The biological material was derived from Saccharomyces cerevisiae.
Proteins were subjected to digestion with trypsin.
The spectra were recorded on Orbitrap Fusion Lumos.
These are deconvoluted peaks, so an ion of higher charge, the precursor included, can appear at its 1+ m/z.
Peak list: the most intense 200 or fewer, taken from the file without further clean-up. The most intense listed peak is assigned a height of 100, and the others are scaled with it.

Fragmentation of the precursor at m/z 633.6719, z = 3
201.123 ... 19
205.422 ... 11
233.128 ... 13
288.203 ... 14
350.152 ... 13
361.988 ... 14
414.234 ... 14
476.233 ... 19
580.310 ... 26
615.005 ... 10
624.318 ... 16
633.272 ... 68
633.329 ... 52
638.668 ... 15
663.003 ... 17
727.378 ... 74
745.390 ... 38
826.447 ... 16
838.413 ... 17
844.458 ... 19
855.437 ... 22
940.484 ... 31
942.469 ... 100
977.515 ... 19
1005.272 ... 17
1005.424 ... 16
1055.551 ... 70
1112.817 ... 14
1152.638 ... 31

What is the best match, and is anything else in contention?
QTLAPYAVLSQFYELR (0.99)

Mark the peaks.
201.123 [int LS]; 288.203 [y2]; 414.234 [b4]; 580.310 [y4]; 727.378 [y5]; 745.390 [b7]; 826.447 [b8-18]; 838.413 [y6-17]; 844.458 [b8]; 855.437 [y6]; 942.469 [y7]; 1055.551 [y8]

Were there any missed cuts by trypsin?
Missed cleavages: none.

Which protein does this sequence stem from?
Nucleoporin NUP85 (NUP85, P46673), residues 622 to 637.

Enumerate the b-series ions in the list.
b4, b7 and b8.

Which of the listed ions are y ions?
y2, y4, y5, y6, y7 and y8.